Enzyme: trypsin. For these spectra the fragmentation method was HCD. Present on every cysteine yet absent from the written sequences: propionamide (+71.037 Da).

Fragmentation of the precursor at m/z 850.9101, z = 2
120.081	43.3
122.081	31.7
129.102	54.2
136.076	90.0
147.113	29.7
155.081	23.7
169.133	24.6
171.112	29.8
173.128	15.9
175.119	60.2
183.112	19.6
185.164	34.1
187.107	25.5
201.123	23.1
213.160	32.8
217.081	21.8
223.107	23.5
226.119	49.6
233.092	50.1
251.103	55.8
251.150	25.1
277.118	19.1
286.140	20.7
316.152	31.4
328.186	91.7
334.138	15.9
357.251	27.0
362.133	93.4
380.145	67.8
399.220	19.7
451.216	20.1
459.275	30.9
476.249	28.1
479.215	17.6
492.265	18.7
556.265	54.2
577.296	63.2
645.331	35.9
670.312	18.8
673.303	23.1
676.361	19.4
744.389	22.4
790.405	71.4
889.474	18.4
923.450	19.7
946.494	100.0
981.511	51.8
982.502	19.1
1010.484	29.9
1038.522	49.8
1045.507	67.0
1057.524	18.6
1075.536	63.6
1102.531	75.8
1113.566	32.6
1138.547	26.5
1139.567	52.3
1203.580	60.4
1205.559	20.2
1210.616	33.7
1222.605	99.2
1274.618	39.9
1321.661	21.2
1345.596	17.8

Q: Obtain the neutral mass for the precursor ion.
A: M = (m/z − 1.00728) × 2 = 1699.806 Da.

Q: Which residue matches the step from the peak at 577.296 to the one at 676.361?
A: A gap of 99.065 fits valine (V), residue mass 99.068.

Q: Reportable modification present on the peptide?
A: No, nothing to report.

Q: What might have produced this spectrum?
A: YSEVFEGVNVTNNTK [99%]

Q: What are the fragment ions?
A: [(120.081, "imm(F)"), (129.102, "y1-H2O"), (136.076, "imm(Y)"), (147.113, "y1"), (223.107, "a2"), (233.092, "b2-H2O"), (251.103, "b2"), (286.140, "internal EGV"), (316.152, "internal SEV"), (334.138, "internal FEG"), (362.133, "b3-H2O"), (380.145, "b3"), (451.216, "a4"), (476.249, "y4"), (479.215, "b4"), (577.296, "y5"), (676.361, "y6"), (790.405, "y7"), (889.474, "y8"), (946.494, "y9"), (1057.524, "y10-H2O"), (1075.536, "y10"), (1222.605, "y11")]